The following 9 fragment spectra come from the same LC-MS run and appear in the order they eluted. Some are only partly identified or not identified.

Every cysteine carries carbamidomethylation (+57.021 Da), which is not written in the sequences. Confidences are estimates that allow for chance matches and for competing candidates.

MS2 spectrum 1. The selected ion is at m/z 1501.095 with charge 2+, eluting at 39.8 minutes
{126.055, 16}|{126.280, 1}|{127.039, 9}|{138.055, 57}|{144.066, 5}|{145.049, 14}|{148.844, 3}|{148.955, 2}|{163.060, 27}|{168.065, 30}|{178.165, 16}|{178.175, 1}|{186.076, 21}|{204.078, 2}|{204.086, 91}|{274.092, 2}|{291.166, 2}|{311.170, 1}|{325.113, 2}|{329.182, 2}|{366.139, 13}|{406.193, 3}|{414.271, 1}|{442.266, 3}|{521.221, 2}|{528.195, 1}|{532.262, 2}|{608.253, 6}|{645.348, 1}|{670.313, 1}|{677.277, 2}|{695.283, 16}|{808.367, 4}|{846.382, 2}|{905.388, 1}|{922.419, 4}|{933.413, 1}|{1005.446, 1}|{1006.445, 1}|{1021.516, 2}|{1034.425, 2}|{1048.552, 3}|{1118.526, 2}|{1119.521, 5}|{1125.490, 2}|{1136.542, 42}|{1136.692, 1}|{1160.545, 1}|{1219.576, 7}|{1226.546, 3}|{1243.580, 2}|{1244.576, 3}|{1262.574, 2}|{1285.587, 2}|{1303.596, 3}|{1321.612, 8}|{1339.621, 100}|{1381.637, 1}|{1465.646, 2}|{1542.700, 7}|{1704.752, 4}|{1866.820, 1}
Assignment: ITN[+1864.6342]ISSDDSGK
Estimated confidence: very likely, 90%
Molecular formula: C115H193N15O76; Bonds covered: 8 of 10
Peaks accounted for: 138.055 [HexNAc fragment oxonium]; 144.066 [HexNAc fragment oxonium]; 168.065 [HexNAc-2H2O oxonium]; 186.076 [HexNAc-H2O oxonium]; 204.086 [HexNAc oxonium]; 291.166 [y(3)]; 311.170 [b(3)-H2O]; 329.182 [b(3)]; 366.139 [HexHexNAc oxonium]; 406.193 [y(4)]; 414.271 [a(4)]; 442.266 [b(4)]; 521.221 [y(5)]; 528.195 [Hex2HexNAc oxonium]; 608.253 [y(6)]; 670.313 [Y1 2+]; 677.277 [y(7)-H2O]; 695.283 [y(7)]; 808.367 [y(8)]; 846.382 [b(8)]; 905.388 [y(9)-NH3]; 922.419 [y(9)]; 933.413 [b(9)]; 1005.446 [y(10)-H2O]; 1006.445 [y(10)-H2O M+1]; 1136.542 [Y0]; 1339.621 [Y1]; 1542.700 [Y2]; 1704.752 [Y3]; 1866.820 [Y4]

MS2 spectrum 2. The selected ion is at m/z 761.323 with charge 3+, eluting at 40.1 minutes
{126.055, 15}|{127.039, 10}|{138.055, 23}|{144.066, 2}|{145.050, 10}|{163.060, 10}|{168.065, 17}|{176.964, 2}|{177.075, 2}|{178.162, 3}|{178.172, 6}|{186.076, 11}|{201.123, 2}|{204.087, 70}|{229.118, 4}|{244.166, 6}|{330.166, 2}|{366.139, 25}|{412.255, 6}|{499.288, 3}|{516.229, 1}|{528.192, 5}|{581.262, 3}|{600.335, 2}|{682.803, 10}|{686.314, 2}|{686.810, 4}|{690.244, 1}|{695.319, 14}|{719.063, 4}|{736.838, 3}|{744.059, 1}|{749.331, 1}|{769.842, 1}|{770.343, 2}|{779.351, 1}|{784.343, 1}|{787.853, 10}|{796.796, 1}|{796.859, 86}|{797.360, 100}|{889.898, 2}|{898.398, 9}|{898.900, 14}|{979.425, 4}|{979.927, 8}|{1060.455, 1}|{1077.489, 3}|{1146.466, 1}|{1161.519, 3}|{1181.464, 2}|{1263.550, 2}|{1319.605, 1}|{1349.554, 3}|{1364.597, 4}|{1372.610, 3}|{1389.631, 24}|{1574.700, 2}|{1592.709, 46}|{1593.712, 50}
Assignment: VETGEN[+892.3172]CTSPAPK
Estimated confidence: very likely, 90%
Molecular formula: C90H148N18O48S; Bonds covered: 7 of 12; Species: Mus musculus
Peaks accounted for: 138.055 [HexNAc fragment oxonium]; 144.066 [HexNAc fragment oxonium]; 168.065 [HexNAc-2H2O oxonium]; 186.076 [HexNAc-H2O oxonium]; 201.123 [a(2)]; 204.087 [HexNAc oxonium]; 229.118 [b(2)]; 244.166 [y(2)]; 330.166 [b(3)]; 366.139 [HexHexNAc oxonium]; 412.255 [y(4)]; 499.288 [y(5)]; 516.229 [b(5)]; 528.192 [Hex2HexNAc oxonium]; 581.262 [y(11) 2+]; 600.335 [y(6)]; 695.319 [Y0 2+]; 796.859 [Y1 2+]; 797.360 [Y1 2+ M+1]; 898.398 [Y2 2+]; 898.900 [Y2 2+ M+1]; 979.425 [Y3 2+]; 979.927 [Y3 2+ M+1]; 1146.466 [b(11)]; 1161.519 [y(11)]; 1389.631 [Y0]; 1592.709 [Y1]; 1593.712 [Y1 M+1]

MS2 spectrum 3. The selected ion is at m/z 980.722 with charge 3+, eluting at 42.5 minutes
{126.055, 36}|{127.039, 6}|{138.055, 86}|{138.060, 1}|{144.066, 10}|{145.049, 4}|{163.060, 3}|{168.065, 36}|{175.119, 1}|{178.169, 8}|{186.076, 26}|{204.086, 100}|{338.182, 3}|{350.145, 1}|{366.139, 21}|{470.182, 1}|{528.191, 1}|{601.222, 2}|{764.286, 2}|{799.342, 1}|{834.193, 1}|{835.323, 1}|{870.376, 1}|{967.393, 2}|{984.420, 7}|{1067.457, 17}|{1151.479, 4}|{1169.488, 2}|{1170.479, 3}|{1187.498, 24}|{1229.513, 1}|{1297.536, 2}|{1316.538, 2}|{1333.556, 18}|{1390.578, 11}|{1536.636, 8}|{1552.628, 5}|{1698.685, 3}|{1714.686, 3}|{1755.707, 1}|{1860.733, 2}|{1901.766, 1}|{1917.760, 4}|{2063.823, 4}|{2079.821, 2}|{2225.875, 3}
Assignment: NASNMEYR carrying about 1956 Da of N-glycan of unsettled composition
Estimated confidence: very likely, 90%
Peaks accounted for: 138.055 [HexNAc fragment oxonium]; 144.066 [HexNAc fragment oxonium]; 168.065 [HexNAc-2H2O oxonium]; 175.119 [y(1)]; 186.076 [HexNAc-H2O oxonium]; 204.086 [HexNAc oxonium]; 338.182 [y(2)]; 366.139 [HexHexNAc oxonium]; 528.191 [Hex2HexNAc oxonium]; 799.342 [y(6)]; 870.376 [y(7)]; 984.420 [Y0]; 1187.498 [Y1]; 1333.556 [Y1+Fuc]; 1390.578 [Y2]; 1536.636 [Y2+Fuc]; 1552.628 [Y3]; 1714.686 [Y4]

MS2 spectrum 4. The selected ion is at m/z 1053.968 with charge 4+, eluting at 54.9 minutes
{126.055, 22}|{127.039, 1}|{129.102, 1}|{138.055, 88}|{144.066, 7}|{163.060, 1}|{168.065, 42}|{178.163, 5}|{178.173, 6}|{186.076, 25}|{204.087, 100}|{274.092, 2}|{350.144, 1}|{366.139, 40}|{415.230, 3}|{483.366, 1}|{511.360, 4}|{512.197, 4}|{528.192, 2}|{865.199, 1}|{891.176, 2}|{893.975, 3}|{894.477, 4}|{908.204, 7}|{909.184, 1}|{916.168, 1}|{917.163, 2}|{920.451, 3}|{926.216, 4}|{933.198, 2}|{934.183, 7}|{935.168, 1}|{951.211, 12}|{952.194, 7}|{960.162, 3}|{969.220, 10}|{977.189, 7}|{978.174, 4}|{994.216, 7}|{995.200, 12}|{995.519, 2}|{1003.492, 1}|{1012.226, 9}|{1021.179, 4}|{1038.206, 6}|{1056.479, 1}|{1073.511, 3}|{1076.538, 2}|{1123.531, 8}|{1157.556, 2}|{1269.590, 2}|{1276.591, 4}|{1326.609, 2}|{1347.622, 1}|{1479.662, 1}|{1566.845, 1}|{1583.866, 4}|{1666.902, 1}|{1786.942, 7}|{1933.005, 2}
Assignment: unassigned

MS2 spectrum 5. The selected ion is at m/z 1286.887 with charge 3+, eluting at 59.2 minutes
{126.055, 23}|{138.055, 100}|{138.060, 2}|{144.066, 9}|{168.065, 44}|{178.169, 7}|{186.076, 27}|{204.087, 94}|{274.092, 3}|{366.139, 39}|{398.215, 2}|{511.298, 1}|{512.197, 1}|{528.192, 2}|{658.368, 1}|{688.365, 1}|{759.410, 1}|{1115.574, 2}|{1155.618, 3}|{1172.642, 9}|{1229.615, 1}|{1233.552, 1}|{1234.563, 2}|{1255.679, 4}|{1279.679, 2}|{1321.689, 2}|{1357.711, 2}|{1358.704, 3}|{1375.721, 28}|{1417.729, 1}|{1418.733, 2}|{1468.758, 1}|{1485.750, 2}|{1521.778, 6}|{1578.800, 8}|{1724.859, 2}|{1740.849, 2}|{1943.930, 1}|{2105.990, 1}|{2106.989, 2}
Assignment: LVNSTFLHNK with an N-glycan of about 2686 Da, composition not settled
Estimated confidence: very likely, 90%
Peaks accounted for: 138.055 [HexNAc fragment oxonium]; 144.066 [HexNAc fragment oxonium]; 168.065 [HexNAc-2H2O oxonium]; 186.076 [HexNAc-H2O oxonium]; 204.087 [HexNAc oxonium]; 366.139 [HexHexNAc oxonium]; 398.215 [y(3)]; 511.298 [y(4)]; 512.197 [HexHexNAcFuc oxonium]; 528.192 [Hex2HexNAc oxonium]; 658.368 [y(5)]; 688.365 [Y1 2+]; 759.410 [y(6)]; 1172.642 [Y0]; 1375.721 [Y1]; 1521.778 [Y1+Fuc]; 1578.800 [Y2]; 1724.859 [Y2+Fuc]; 1740.849 [Y3]

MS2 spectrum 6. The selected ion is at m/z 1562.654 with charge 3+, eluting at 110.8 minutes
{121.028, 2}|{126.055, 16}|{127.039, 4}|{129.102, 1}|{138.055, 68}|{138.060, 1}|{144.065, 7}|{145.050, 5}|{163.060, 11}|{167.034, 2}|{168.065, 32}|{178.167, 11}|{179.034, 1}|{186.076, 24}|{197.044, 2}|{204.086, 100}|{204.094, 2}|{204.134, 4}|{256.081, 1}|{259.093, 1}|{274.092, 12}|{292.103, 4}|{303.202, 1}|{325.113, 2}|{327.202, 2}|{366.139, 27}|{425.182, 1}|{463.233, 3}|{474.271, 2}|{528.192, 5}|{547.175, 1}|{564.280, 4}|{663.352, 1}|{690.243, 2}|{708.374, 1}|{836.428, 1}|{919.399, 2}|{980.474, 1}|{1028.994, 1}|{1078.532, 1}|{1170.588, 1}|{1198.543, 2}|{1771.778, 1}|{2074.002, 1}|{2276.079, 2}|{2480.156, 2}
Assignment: no reliable match

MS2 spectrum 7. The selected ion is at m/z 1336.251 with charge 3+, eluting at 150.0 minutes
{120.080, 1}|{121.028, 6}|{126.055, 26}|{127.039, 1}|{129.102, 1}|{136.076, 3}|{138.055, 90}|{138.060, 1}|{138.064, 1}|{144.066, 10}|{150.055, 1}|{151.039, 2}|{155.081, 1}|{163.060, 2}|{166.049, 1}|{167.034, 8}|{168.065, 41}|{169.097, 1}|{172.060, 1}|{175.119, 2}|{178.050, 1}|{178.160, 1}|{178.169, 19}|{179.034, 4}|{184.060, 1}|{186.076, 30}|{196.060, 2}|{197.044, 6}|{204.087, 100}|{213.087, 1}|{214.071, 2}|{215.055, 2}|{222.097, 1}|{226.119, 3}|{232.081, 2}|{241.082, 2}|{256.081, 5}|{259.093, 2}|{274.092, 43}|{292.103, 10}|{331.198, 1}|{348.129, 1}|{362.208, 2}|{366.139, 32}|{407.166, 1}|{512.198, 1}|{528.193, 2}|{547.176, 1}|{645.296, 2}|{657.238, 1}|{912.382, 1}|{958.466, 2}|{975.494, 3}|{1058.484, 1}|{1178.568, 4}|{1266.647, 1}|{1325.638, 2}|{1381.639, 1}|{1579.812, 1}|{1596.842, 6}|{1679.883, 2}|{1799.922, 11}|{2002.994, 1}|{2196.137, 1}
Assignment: TLFLFPNQTGFPSK with an N-glycan of about 2409 Da, composition not settled, taking the precursor as the M+1 isotope peak
Estimated confidence: very likely, 90%
Peaks accounted for: 120.080 [imm. F]; 129.102 [y(1)-H2O]; 138.055 [HexNAc fragment oxonium]; 144.066 [HexNAc fragment oxonium]; 168.065 [HexNAc-2H2O oxonium]; 186.076 [HexNAc-H2O oxonium]; 204.087 [HexNAc oxonium]; 274.092 [NeuAc-H2O oxonium]; 292.103 [NeuAc oxonium]; 331.198 [y(3)]; 362.208 [b(3)]; 366.139 [HexHexNAc oxonium]; 512.198 [HexHexNAcFuc oxonium]; 528.193 [Hex2HexNAc oxonium]; 645.296 [int. PNQTGF]; 657.238 [HexHexNAcNeuAc oxonium]; 958.466 [y(9)-NH3]; 975.494 [y(9)]; 1266.647 [b(11)]; 1596.842 [Y0]; 1799.922 [Y1]; 2002.994 [Y2]

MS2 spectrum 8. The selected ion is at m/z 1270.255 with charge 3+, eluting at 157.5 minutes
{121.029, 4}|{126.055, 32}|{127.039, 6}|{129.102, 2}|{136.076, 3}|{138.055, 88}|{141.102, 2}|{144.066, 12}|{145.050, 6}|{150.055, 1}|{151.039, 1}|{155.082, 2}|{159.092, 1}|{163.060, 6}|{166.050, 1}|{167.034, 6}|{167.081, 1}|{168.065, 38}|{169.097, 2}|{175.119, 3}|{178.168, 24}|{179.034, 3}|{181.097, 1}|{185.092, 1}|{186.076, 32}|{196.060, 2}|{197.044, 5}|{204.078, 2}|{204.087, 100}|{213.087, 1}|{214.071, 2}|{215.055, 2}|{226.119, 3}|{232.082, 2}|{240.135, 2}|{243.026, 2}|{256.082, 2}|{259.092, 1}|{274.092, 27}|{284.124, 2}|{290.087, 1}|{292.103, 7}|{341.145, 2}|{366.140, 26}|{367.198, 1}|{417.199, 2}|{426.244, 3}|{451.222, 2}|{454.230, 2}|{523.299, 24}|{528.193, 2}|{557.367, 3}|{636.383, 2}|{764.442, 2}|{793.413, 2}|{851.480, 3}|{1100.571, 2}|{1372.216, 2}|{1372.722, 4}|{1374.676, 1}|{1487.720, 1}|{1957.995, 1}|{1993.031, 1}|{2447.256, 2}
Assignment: no confident match

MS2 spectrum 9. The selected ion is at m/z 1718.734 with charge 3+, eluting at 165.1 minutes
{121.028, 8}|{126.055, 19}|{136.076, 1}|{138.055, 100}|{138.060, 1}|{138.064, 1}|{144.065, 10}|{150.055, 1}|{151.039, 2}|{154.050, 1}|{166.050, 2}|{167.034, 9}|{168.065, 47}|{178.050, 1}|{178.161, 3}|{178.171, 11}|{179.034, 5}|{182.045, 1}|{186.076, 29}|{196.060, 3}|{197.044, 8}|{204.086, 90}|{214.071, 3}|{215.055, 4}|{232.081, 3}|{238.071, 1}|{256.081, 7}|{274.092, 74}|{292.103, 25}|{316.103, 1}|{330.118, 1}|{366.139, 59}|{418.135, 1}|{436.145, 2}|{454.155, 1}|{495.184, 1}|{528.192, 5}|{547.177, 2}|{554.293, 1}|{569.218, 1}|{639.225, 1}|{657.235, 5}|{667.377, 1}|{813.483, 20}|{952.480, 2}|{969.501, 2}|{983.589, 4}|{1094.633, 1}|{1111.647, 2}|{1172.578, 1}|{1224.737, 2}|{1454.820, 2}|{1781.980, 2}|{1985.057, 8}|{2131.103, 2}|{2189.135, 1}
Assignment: NN[+3372.1902]VTEIQGIPGAASGLIK
Estimated confidence: very likely, 90%
Molecular formula: C206H341N31O119; Bonds covered: 5 of 17
Peaks accounted for: 138.055 [HexNAc fragment oxonium]; 144.065 [HexNAc fragment oxonium]; 168.065 [HexNAc-2H2O oxonium]; 186.076 [HexNAc-H2O oxonium]; 204.086 [HexNAc oxonium]; 274.092 [NeuAc-H2O oxonium]; 292.103 [NeuAc oxonium]; 366.139 [HexHexNAc oxonium]; 528.192 [Hex2HexNAc oxonium]; 657.235 [HexHexNAcNeuAc oxonium]; 813.483 [y(9)]; 952.480 [b(9)-NH3]; 969.501 [b(9)]; 983.589 [y(11)]; 1111.647 [y(12)]; 1224.737 [y(13)]; 1454.820 [y(15)]; 1781.980 [Y0]; 1985.057 [Y1]; 2131.103 [Y1+Fuc]

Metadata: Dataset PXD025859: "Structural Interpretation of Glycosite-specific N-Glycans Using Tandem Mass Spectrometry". Experimental condition: organism: Mus musculus; material: brain; treatment: untreated; extract: C18 desalting, MAX then HILIC glycopeptide enrichment. Enzyme used for proteolysis: trypsin. The spectra come from Orbitrap Fusion Lumos, and fragmentation was by HCD.